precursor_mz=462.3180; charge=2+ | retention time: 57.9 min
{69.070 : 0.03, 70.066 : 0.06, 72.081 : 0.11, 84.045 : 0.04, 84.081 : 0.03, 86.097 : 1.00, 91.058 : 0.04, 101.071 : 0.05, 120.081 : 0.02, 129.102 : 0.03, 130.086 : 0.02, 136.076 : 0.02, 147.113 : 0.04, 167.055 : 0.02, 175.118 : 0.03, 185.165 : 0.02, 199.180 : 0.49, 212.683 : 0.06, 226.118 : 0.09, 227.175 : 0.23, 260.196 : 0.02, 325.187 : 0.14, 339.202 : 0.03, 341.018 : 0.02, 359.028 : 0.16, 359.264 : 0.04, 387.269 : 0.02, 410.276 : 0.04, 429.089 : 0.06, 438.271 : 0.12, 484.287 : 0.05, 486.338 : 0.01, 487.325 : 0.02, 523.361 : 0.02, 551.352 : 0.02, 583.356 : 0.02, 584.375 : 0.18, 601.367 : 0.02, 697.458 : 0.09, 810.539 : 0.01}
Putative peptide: IILPQVIK (99%)
PTMs: none
Calculated mass: 922.6215 Da
Precursor mass error: -0.1 ppm
Explained intensity: 81%
Cleavages seen: 7 of 7
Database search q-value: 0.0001
Taxon: Fructobacillus tropaeoli
Measured neutral mass: 922.621 Da
Explained peaks:
| m/z | ion |
|---|---|
| 70.066 | imm. P |
| 72.081 | imm. V |
| 84.045 | imm. Q-NH3 |
| 84.081 | imm. K-NH3 |
| 86.097 | imm. L/I |
| 101.071 | imm. Q |
| 129.102 | y1-H2O |
| 130.086 | y1-NH3 |
| 147.113 | y1 |
| 199.180 | a2 |
| 226.118 | int(PQ) |
| 227.175 | b2 |
| 260.196 | y2 |
| 325.187 | int(PQV) |
| 339.202 | int(LPQ) |
| 359.264 | y3 |
| 438.271 | int(LPQV) |
| 487.325 | y4 |
| 584.375 | y5 |
| 697.458 | y6 |
| 810.539 | y7 |

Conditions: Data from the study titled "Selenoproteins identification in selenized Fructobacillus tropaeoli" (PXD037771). Taxon: Fructobacillus tropaeoli. Sample conditions: strain: CRL 2034; material: cell-free extract; medium: MRSf; time: 24 h growth; extract: size-exclusion chromatography selenium peak fraction, trypsin digest. The protease here was trypsin. The peptide ions were fragmented by HCD; the mass spectrometer was Q Exactive HF.